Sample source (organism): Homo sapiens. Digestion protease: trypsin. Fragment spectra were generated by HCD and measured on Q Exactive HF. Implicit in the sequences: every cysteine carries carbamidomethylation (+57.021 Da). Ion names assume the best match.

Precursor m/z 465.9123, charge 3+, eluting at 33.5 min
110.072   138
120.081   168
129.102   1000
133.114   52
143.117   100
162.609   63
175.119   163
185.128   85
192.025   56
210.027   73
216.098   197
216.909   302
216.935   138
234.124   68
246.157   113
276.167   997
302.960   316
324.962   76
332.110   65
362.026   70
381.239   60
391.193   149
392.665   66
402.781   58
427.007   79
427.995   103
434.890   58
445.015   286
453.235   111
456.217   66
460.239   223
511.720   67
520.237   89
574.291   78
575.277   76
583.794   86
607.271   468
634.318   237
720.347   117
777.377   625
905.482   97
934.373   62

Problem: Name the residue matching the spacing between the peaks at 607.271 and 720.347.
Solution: It works out to 113.076, which fits leucine or isoleucine (L/I) (residue mass 113.084).

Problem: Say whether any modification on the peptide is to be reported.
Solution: Nope.

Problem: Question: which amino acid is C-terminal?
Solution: Arginine (R)

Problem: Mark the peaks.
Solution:
175.119,y1 +R
276.167,y2 +T
391.193,y3 +D
520.237,y4 +E
607.271,y5 +S
720.347,y6 +L
777.377,y7 +G
453.235,y8(2+) +K
583.794,y10(2+) +NF
634.318,y11(2+) +T
575.277,y10-NH3(2+)
460.239,parent-NH3(3+)
216.098,int(TN)
332.110,int(SED)
120.081,Imm-F

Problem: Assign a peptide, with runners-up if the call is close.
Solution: KTNFKGLSEDTR, probability 99%

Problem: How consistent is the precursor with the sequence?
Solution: Error in ppm: -0.2 (calculated m/z 465.9124).